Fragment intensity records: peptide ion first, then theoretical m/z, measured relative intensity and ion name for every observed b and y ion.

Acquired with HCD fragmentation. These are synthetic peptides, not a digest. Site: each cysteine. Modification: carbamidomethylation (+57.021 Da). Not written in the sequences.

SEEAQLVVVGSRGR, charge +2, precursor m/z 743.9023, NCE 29
175.119 | 0.15 [y1]
217.082 | 0.41 [b2]
232.140 | 0.17 [y2]
346.124 | 0.45 [b3]
365.720 | 0.04 [y7(2+)]
388.242 | 0.03 [y3]
415.254 | 0.09 [y8(2+)]
417.162 | 0.31 [b4]
471.796 | 0.13 [y9(2+)]
475.274 | 0.06 [y4]
532.295 | 0.24 [y5]
535.825 | 0.22 [y10(2+)]
545.220 | 0.26 [b5]
571.344 | 0.99 [y11(2+)]
631.363 | 0.26 [y6]
635.865 | 1.00 [y12(2+)]
658.304 | 0.30 [b6]
700.386 | 0.09 [y13(2+)]
730.432 | 0.44 [y7]
757.373 | 0.19 [b7]
829.500 | 0.31 [y8]
856.441 | 0.08 [b8]
942.584 | 0.19 [y9]
955.509 | 0.02 [b9]
1070.643 | 0.08 [y10]
1141.680 | 0.05 [y11]
1255.664 | 0.05 [b12]
1312.686 | 0.05 [b13]

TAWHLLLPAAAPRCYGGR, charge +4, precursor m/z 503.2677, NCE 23
173.092 | 0.02 [b2]
361.703 | 0.04 [b6(2+)]
392.529 | 0.79 [y11(3+)]
418.245 | 0.08 [b7(2+)]
430.224 | 0.03 [y12(3+)]
433.208 | 0.03 [y7(2+)]
466.771 | 0.03 [b8(2+)]
468.727 | 0.03 [y8(2+)]
496.230 | 0.01 [b4]
502.290 | 0.01 [b9(2+)]
504.246 | 0.14 [y9(2+)]
537.808 | 0.01 [b10(2+)]
539.764 | 0.15 [y10(2+)]
551.300 | 0.01 [y15(3+)]
588.291 | 1.00 [y11(2+)]
609.314 | 0.05 [b5]
613.326 | 0.09 [y16(3+)]
637.005 | 0.02 [y17(3+)]
644.833 | 0.03 [y12(2+)]
701.375 | 0.01 [y13(2+)]
722.398 | 0.23 [b6]
757.917 | 0.02 [y14(2+)]
835.482 | 0.18 [b7]

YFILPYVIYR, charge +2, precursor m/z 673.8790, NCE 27
175.119 | 0.01 [y1]
311.139 | 0.63 [b2]
338.182 | 0.01 [y2]
405.729 | 0.12 [y6(2+)]
424.223 | 0.36 [b3]
451.266 | 0.02 [y3]
462.271 | 0.04 [y7(2+)]
537.307 | 0.03 [b4]
550.335 | 0.02 [y4]
713.398 | 0.03 [y5]
810.451 | 1.00 [y6]
923.535 | 0.32 [y7]
1036.619 | 0.32 [y8]
1183.687 | 0.02 [y9]

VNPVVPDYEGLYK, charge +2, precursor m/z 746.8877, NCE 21
214.119 | 0.09 [b2]
311.171 | 0.03 [b3]
410.240 | 0.12 [b4]
509.308 | 0.14 [b5]
542.271 | 0.02 [y9(2+)]
640.332 | 1.00 [y11(2+)]
697.354 | 0.04 [y12(2+)]
984.467 | 0.45 [y8]
1083.536 | 0.12 [y9]
1182.604 | 0.02 [y10]
1279.657 | 0.12 [y11]

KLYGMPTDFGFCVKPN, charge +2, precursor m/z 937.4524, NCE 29
133.061 | 0.02 [y1]
230.114 | 1.00 [y2]
242.186 | 0.08 [b2]
358.208 | 0.32 [y3]
405.250 | 0.12 [b3]
457.277 | 0.02 [y4]
462.271 | 0.05 [b4]
555.768 | 0.05 [b10(2+)]
593.312 | 0.65 [b5]
617.308 | 0.10 [y5]
641.300 | 0.10 [y11(2+)]
706.820 | 0.02 [y12(2+)]
709.318 | 0.05 [b12(2+)]
764.376 | 0.02 [y6]
791.412 | 0.05 [b7]
816.863 | 0.05 [y14(2+)]
821.397 | 0.08 [y7]
822.899 | 0.05 [b14(2+)]
871.426 | 0.12 [b15(2+)]
873.405 | 0.02 [y15(2+)]
906.439 | 0.25 [b8]
968.466 | 0.12 [y8]
1053.507 | 0.12 [b9]
1083.493 | 0.02 [y9]
1110.529 | 0.08 [b10]
1184.541 | 0.05 [y10]
1257.597 | 0.12 [b11]
1281.593 | 0.45 [y11]
1417.628 | 0.08 [b12]
1469.655 | 0.05 [y13]
1516.696 | 0.12 [b13]

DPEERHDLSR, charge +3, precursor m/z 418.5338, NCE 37
175.119 | 0.30 [y1]
213.087 | 0.06 [b2]
262.151 | 0.16 [y2]
314.164 | 0.13 [y5(2+)]
375.235 | 0.62 [y3]
382.670 | 0.09 [b6(2+)]
392.215 | 0.24 [y6(2+)]
456.736 | 0.61 [y7(2+)]
490.262 | 0.33 [y4]
521.257 | 1.00 [y8(2+)]
569.784 | 0.11 [y9(2+)]
627.321 | 0.25 [y5]
764.332 | 0.04 [b6]

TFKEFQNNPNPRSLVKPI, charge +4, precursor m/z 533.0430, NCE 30
132.102 | 0.03 [y1]
229.155 | 1.00 [y2]
249.123 | 0.10 [b2]
327.168 | 0.01 [b5(2+)]
357.250 | 0.08 [y3]
374.233 | 0.22 [y10(3+)]
391.198 | 0.04 [b6(2+)]
412.247 | 0.01 [y11(3+)]
448.219 | 0.05 [b7(2+)]
455.298 | 0.14 [y8(2+)]
505.241 | 0.03 [b8(2+)]
506.261 | 0.07 [b4]
512.319 | 0.06 [y9(2+)]
560.846 | 0.87 [y10(2+)]
617.867 | 0.15 [y11(2+)]
627.683 | 0.18 [y16(3+)]
653.329 | 0.08 [b5]
674.888 | 0.15 [y12(2+)]
676.706 | 0.07 [y17(3+)]
738.918 | 0.02 [y13(2+)]
781.388 | 0.07 [b6]
876.973 | 0.02 [y15(2+)]
895.431 | 0.07 [b7]
909.588 | 0.03 [y8]

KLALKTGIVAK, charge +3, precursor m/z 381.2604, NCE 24
147.113 | 0.18 [y1]
218.150 | 0.17 [y2]
242.186 | 0.06 [b2]
277.705 | 0.03 [b5(2+)]
294.689 | 0.17 [y6(2+)]
313.223 | 0.04 [b3]
317.218 | 0.14 [y3]
328.229 | 0.04 [b6(2+)]
358.737 | 0.08 [y7(2+)]
413.281 | 0.02 [b8(2+)]
415.279 | 0.08 [y8(2+)]
426.307 | 0.14 [b4]
430.302 | 0.07 [y4]
450.797 | 0.61 [y9(2+)]
462.816 | 0.02 [b9(2+)]
487.324 | 0.38 [y5]
498.334 | 0.11 [b10(2+)]
507.340 | 1.00 [y10(2+)]
554.402 | 0.18 [b5]
588.372 | 0.42 [y6]
716.466 | 0.12 [y7]
825.556 | 0.02 [b8]
829.551 | 0.06 [y8]

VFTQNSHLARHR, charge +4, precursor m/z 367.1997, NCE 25
175.119 | 0.18 [y1]
247.144 | 0.06 [b2]
270.162 | 0.02 [y4(2+)]
292.835 | 0.01 [y7(3+)]
312.178 | 0.02 [y2]
326.704 | 0.05 [y5(2+)]
373.536 | 0.04 [y9(3+)]
395.233 | 0.08 [y6(2+)]
407.218 | 0.39 [y10(3+)]
438.749 | 0.18 [y7(2+)]
456.241 | 0.17 [y11(3+)]
495.771 | 1.00 [y8(2+)]
559.800 | 0.85 [y9(2+)]
610.324 | 0.51 [y10(2+)]

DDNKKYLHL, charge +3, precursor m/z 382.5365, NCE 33
132.102 | 0.42 [y1]
231.061 | 0.18 [b2]
269.161 | 1.00 [y2]
273.158 | 0.05 [y4(2+)]
337.205 | 0.05 [y5(2+)]
345.104 | 0.03 [b3]
382.245 | 0.42 [y3]
401.253 | 0.11 [y6(2+)]
439.224 | 0.02 [b7(2+)]
458.274 | 0.26 [y7(2+)]
473.199 | 0.01 [b4]
507.754 | 0.18 [b8(2+)]
515.788 | 0.22 [y8(2+)]
545.308 | 0.32 [y4]
601.294 | 0.02 [b5]
673.403 | 0.20 [y5]
764.357 | 0.01 [b6]
801.498 | 0.03 [y6]
877.441 | 0.01 [b7]

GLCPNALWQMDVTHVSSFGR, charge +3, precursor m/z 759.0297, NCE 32
171.113 | 0.49 [b2]
175.119 | 0.23 [y1]
232.140 | 0.11 [y2]
331.143 | 0.73 [b3]
379.209 | 0.23 [y3]
395.204 | 0.28 [y7(2+)]
466.241 | 0.24 [y4]
553.273 | 1.00 [y5]
618.296 | 0.26 [y11(2+)]
652.341 | 0.66 [y6]
682.325 | 0.28 [y12(2+)]
775.364 | 0.76 [y13(2+)]
789.400 | 0.62 [y7]
831.906 | 0.19 [y14(2+)]
867.425 | 0.24 [y15(2+)]
890.448 | 0.73 [y8]
924.446 | 0.20 [y16(2+)]
972.973 | 0.85 [y17(2+)]
989.516 | 0.50 [y9]
1104.543 | 0.80 [y10]
1235.584 | 0.99 [y11]
1363.642 | 0.70 [y12]
1549.722 | 0.55 [y13]
1662.806 | 0.14 [y14]

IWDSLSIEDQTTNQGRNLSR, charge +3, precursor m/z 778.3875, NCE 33
175.119 | 0.10 [y1]
262.151 | 0.01 [y2]
300.171 | 0.19 [b2]
415.198 | 0.08 [b3]
489.278 | 0.02 [y4]
502.230 | 0.06 [b4]
637.832 | 0.52 [y11(2+)]
695.345 | 0.17 [y12(2+)]
759.866 | 0.23 [y13(2+)]
816.408 | 0.19 [y14(2+)]
859.924 | 0.78 [y15(2+)]
916.466 | 0.21 [y16(2+)]
959.982 | 0.58 [y17(2+)]
1017.496 | 1.00 [y18(2+)]
1110.536 | 0.23 [y19(2+)]

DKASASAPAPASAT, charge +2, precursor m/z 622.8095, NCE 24
120.066 | 0.12 [y1]
191.103 | 0.19 [y2]
244.129 | 0.06 [b2]
278.135 | 0.09 [y3]
315.166 | 0.04 [b3]
349.172 | 0.01 [y4]
400.201 | 0.03 [b9(2+)]
402.198 | 0.06 [b4]
446.225 | 0.76 [y5]
448.727 | 0.11 [b10(2+)]
473.235 | 0.12 [b5]
484.246 | 0.16 [b11(2+)]
517.262 | 0.03 [y6]
527.762 | 0.24 [b12(2+)]
560.267 | 0.13 [b6]
563.280 | 0.24 [b13(2+)]
614.314 | 1.00 [y7]
631.305 | 0.43 [b7]
685.352 | 0.12 [y8]
728.357 | 0.04 [b8]
772.384 | 0.06 [y9]
799.394 | 0.77 [b9]
843.421 | 0.02 [y10]
896.447 | 0.02 [b10]
930.453 | 0.01 [y11]
967.484 | 0.25 [b11]
1001.490 | 0.02 [y12]
1054.516 | 0.18 [b12]
1125.553 | 0.07 [b13]

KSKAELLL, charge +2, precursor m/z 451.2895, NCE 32
132.102 | 0.56 [y1]
216.134 | 0.05 [b2]
245.186 | 0.30 [y2]
272.658 | 0.02 [b5(2+)]
329.200 | 0.26 [b6(2+)]
344.229 | 0.07 [b3]
385.742 | 0.11 [b7(2+)]
415.266 | 0.03 [b4]
544.309 | 0.22 [b5]
657.393 | 1.00 [b6]
770.477 | 0.39 [b7]
773.477 | 0.10 [y7]